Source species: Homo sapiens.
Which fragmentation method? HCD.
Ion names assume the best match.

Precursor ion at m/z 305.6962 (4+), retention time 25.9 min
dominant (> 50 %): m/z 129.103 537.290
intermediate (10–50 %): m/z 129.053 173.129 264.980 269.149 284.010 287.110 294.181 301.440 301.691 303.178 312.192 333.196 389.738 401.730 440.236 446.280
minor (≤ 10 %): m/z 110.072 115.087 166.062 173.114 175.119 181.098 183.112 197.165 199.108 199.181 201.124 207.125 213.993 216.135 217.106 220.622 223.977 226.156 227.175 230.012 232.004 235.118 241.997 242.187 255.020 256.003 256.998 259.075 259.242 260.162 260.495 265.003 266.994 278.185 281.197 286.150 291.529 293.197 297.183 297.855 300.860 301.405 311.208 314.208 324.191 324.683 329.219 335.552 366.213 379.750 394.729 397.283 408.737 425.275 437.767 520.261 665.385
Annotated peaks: 175.119 y1, 303.178 y2, 440.236 y3, 220.622 y3(2+), 537.290 y4, 269.149 y4(2+), 665.385 y5, 333.196 y5(2+), 389.738 y6(2+), 260.162 y6(3+), 446.280 y7(2+), 297.855 y7(3+), 335.552 y8(3+), 216.135 b2, 329.219 b3, 286.150 y2-NH3, 520.261 y4-NH3, 324.683 y5-NH3(2+), 437.767 y7-NH3(2+), 199.108 b2-NH3, 311.208 b3-H2O, 312.192 b3-NH3, 425.275 b4-NH3, 301.440 precursor-NH3(4+), 173.129 internal SL-CO, 183.112 internal SL-H2O, 199.181 internal LL-CO, 201.124 internal SL, 207.125 internal PH-CO, 226.156 internal KP, 227.175 internal LL, 235.118 internal PH, 242.187 internal LK, 314.208 internal SLL, 110.072 immonium H, 301.691 precursor-NH3(4+) M+1
Top candidate: KSLLLKPHQR 99%
Modifications: none
Error: -0.3 ppm
Backbone bonds with an ion: 8 of 9